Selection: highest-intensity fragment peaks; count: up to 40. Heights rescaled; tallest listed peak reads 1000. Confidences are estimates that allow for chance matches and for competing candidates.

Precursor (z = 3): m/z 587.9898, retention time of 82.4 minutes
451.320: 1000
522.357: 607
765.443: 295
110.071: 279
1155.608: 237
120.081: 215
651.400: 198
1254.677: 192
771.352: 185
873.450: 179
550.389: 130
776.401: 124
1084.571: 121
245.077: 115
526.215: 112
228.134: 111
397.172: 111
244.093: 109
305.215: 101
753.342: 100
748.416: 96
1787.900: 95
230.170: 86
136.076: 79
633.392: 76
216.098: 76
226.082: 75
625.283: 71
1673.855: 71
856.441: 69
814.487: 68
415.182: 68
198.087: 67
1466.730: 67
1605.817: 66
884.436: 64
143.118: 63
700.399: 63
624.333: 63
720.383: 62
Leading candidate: EGLDEVAGIINEAK[TMTpro] (99%)
Chemical formula: C70[13C]7H129N17[15N]2O27; Monoisotopic mass: 1760.9481 Da; Intensity explained: 61%; Bond coverage: 7 of 13; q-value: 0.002; Source protein: Cytoskeleton-associated protein 5 (Ckap5, A0A8I6ALB1); Protein's organism: Rattus norvegicus; Observed mass: 1760.948 Da
Peaks accounted for:
y1 451.320
y2 522.357
y3 651.400
y4 765.443
b4 415.182
b8 771.352
b9 884.436
y3-H2O 633.392
y4-NH3 748.416
b4-H2O 397.172
b5-H2O 526.215
b6-H2O 625.283
b8-H2O 753.342
a9 856.441
int(NE-CO) 216.098
int(NE-H2O) 226.082
int(IN) 228.134
int(NE) 244.093
int(DE) 245.077
cleaved tag 305.215

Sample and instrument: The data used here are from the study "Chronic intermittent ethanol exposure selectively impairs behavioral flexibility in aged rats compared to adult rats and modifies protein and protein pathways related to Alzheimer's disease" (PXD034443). organism=Rattus norvegicus. The sample: material: hippocampus; time: young adult (8 weeks old at start); tmt mix: ethanol gavage and water gavage rats; fraction: 13. Peptides were produced with trypsin as the protease. Source instrument: Q Exactive HF.